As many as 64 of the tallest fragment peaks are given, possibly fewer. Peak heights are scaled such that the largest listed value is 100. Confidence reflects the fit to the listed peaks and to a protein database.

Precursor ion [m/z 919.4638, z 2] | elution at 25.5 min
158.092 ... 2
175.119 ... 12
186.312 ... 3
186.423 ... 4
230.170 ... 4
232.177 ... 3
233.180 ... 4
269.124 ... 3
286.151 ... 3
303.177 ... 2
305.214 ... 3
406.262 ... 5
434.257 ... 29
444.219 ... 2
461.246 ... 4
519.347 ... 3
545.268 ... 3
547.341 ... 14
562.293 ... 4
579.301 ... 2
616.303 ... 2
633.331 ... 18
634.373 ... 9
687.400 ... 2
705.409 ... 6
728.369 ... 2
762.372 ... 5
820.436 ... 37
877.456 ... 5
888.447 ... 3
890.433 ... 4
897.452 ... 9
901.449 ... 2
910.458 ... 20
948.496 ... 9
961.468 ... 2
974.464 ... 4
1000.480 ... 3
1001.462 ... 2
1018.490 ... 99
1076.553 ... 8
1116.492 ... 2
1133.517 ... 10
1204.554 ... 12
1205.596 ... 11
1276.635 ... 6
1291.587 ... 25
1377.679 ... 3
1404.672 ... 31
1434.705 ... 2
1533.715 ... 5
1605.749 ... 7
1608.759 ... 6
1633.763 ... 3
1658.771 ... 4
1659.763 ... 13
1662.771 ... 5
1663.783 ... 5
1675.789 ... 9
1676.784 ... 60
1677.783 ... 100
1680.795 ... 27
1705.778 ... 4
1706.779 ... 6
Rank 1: [TMTpro]-ELSADGAQEATGTQR
Est. probability: 99%
Elemental formula: C68[13C]7H125N21[15N]2O30; Backbone bonds with an ion: 14 of 14; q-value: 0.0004; Protein: Ubiquitin carboxyl-terminal hydrolase 8 (Usp8, Q80U87); Residues: 533-547; Organism: Mus musculus; Residues the ladder does not order: none
Marked peaks: 1018.490 [y10], 820.436 [b5], 1404.672 [y14], 434.257 [b1], 1291.587 [y13], 910.458 [precursor-H2O^2], 633.331 [y6], 547.341 [b2], 175.119 [y1], 1204.554 [y12], 1205.596 [b9], 1133.517 [y11], 634.373 [b3], 948.496 [b7], 1076.553 [b8], 1276.635 [b10], 705.409 [b4], 762.372 [y7], 406.262 [a1], 877.456 [b6], 562.293 [y5], 890.433 [y8], 461.246 [y4], 1377.679 [b11], 305.214 [intact tag], 286.151 [y2-NH3], 1000.480 [y10-H2O], 545.268 [y5-NH3], 519.347 [a2], 961.468 [y9], 303.177 [y2], 1001.462 [y10-NH3], 444.219 [y4-NH3], 158.092 [y1-NH3], 1116.492 [y11-NH3], 687.400 [b4-H2O], 1434.705 [b12], 616.303 [y6-NH3]

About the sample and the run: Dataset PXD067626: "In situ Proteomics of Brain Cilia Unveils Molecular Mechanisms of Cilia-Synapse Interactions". The sample material stems from Mus musculus. The sample: extract: streptavidin-enriched biotinylated proteins; fraction: fraction 1. The peptides result from digestion with trypsin. Note that fragmentation was by HCD.